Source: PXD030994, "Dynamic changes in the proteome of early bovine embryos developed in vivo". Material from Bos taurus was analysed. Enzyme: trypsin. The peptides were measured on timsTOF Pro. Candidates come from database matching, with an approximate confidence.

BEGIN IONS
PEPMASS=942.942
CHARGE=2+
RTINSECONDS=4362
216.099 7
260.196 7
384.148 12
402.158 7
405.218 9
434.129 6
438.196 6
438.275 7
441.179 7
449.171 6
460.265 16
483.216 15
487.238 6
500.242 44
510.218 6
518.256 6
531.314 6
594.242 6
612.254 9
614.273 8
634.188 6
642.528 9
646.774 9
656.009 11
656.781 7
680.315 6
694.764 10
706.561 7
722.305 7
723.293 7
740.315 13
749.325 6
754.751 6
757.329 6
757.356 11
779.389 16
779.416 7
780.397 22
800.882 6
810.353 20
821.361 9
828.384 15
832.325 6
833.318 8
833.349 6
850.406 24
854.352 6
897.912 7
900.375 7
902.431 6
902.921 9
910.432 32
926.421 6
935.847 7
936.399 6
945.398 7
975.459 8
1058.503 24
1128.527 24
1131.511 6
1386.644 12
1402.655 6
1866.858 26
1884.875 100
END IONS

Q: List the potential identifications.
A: NATNVEQAFMTM[Oxidation]AAEIK
P(correct): 0.95

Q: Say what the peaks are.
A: 260.196 is y2 | 384.148 is b4-NH3 | 483.216 is b5-NH3 | 500.242 is b5 | 531.314 is y5 | 612.254 is b6-NH3 | 740.315 is b7-NH3 | 757.356 is b7 | 779.389 is y7 | 828.384 is b8 | 850.406 is y15(2+) | 910.432 is y8 | 975.459 is b9 | 1128.527 is y10 | 1884.875 is parent